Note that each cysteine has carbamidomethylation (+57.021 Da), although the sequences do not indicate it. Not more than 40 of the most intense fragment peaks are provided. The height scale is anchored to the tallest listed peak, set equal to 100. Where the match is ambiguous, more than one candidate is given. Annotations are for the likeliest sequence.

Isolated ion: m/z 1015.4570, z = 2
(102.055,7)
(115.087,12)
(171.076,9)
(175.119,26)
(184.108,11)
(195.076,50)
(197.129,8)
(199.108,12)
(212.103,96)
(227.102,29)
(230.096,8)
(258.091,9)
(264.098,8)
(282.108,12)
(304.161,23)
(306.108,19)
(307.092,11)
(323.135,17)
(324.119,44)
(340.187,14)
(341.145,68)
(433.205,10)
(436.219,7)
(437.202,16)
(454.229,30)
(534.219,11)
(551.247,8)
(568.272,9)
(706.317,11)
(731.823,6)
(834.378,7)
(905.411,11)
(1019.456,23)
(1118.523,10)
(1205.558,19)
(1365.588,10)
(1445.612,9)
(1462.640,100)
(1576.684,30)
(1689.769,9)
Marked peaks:
y1	175.119
y2	304.161
y3	433.205
y5	706.317
y6	834.378
y7	905.411
y8	1019.456
y9	1118.523
y10	1205.558
y11	1365.588
y12	1462.640
y12 2+	731.823
y13	1576.684
y14	1689.769
b2	212.103
b3	341.145
b4	454.229
b5	568.272
y12-NH3	1445.612
b2-NH3	195.076
b3-H2O	323.135
b3-NH3	324.119
b4-H2O	436.219
b4-NH3	437.202
b5-NH3	551.247
a2	184.108
internal PE-CO	199.108
internal PE	227.102
internal PC-CO	230.096
internal PC	258.091
internal PEL	340.187
imm E	102.055
Candidate sequences: {"NPELNPCSVNAQCIEER": "99%"}
PTMs: only the fixed ones
Formula: C81H132N26O31S2
Monoisotopic mass: 2028.8993 Da
Precursor mass error: +0.1 ppm
Bonds covered: 14 of 16
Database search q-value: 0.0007
Protein: Thrombospondin-4 (THBS4, P35443)
Protein positions: 426-442
Species: Homo sapiens
Neutral mass: 2028.899 Da

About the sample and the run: Taxon: Homo sapiens. The sample: material: normal palmar fascia explant tissue; clinical group: normal (carpal tunnel surgery control). Digestion protease: trypsin. Spectra were acquired on Q Exactive.